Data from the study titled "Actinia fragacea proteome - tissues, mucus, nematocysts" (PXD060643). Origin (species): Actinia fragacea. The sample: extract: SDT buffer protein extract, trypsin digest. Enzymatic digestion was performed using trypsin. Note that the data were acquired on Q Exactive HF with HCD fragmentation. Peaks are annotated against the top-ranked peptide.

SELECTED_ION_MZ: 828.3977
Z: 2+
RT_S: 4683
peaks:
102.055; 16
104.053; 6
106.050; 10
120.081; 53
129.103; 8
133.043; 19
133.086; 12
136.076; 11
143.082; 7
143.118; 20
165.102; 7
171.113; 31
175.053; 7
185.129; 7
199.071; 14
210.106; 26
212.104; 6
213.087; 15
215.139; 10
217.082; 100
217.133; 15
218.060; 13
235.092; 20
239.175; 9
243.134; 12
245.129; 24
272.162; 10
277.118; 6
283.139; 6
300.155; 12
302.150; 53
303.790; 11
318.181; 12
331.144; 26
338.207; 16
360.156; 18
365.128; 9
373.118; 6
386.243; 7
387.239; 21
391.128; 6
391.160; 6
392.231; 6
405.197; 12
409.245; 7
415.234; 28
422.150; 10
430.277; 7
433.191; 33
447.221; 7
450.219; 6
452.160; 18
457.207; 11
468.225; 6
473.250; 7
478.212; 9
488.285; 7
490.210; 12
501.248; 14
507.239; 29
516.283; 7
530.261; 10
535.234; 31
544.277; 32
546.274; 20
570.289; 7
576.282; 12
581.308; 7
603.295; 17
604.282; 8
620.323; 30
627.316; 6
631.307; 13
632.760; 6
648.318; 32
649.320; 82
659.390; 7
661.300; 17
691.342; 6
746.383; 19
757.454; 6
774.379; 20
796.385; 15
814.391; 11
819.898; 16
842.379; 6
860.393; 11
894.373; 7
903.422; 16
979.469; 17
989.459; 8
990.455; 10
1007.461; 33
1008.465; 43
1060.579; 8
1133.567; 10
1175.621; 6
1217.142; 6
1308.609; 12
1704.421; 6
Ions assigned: 106.050 = y1, 235.092 = y2, 405.197 = y4, 649.320 = y6, 796.385 = y7, 1008.465 = y9, 171.113 = b2, 318.181 = b3, 478.212 = b4, 535.234 = b5, 648.318 = b6, 860.393 = b8, 1007.461 = b9, 1308.609 = b12, 217.082 = y2-H2O, 631.307 = y6-H2O, 990.455 = y9-H2O, 842.379 = b8-H2O, 989.459 = b9-H2O, 143.118 = a2, 450.219 = a4, 507.239 = a5, 620.323 = a6, 979.469 = a9, 300.155 = internal GLE, 302.150 = internal PFG, 331.144 = internal C[Carbamidomethyl]GL, 360.156 = internal PDF, 365.128 = internal GFC[Carbamidomethyl], 415.234 = internal PFGL, 422.150 = internal GFC[Carbamidomethyl]G, 447.221 = internal FGLE, 457.207 = internal PDFP, 544.277 = internal PFGLE, 661.300 = internal PDFPFG, 102.055 = imm E, 120.081 = imm F, 133.043 = imm C(cam)
Candidates, best first:
1) LGFC[Carbamidomethyl]GLPDFPFGLES - 99%
Calculated mass: 1654.7701 Da
Precursor error: +6.5 ppm
Cleavages seen: 11 of 14
From protein: Betaine--homocysteine S-methyltransferase 1-like isoform X1 (LOC116297504, A0A6P8I1E8)
Observed mass: 1654.781 Da
Termini: one end was not made by the enzyme
Stretches of unproven order: L1-G2, P7-D8, P10-F11